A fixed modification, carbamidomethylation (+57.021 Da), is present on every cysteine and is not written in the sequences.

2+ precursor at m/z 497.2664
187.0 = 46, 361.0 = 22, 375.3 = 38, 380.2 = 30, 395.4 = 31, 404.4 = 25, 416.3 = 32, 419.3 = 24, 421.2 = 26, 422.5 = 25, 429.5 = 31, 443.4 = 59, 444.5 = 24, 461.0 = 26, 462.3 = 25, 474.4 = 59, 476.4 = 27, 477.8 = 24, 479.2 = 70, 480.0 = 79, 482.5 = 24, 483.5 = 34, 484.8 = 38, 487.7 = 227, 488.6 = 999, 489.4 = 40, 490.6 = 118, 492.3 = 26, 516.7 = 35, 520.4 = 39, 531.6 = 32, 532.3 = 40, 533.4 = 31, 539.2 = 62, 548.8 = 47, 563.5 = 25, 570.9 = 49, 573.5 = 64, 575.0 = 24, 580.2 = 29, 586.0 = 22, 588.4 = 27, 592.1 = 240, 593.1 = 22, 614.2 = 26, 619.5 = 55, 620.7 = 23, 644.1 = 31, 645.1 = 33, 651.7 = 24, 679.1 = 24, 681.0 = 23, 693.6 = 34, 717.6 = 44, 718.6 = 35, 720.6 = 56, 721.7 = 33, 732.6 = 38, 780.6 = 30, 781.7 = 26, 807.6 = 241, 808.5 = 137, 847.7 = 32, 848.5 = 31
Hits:
1) GESFVVVEK (99%)
Monoisotopic mass: 992.5179 Da
Precursor mass error: +0.4 ppm
Explained intensity: 45%
Cleavages seen: 6 of 8
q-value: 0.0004
Measured neutral mass: 992.518 Da
Annotated peaks: 375.3: y_3; 421.2: b_4; 474.4: y_4; 488.6: precursor-18(2+); 520.4: b_5; 573.5: y_5; 619.5: b_6; 620.7: b_6 isotope; 720.6: y_6; 721.7: y_6 isotope; 807.6: y_7; 808.5: y_7 isotope; 847.7: b_8

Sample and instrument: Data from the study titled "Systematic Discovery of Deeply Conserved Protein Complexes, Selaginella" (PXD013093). The sample was prepared from Selaginella moellendorffii. Sample conditions: run type: fraction series; material: green tissue; extract: native protein extract, size exclusion chromatography; fraction: SEC fraction 30. Digestion enzyme: trypsin. Instrument of acquisition: Orbitrap Fusion Lumos. MS2 resolution: low (0.5 m/z tolerance).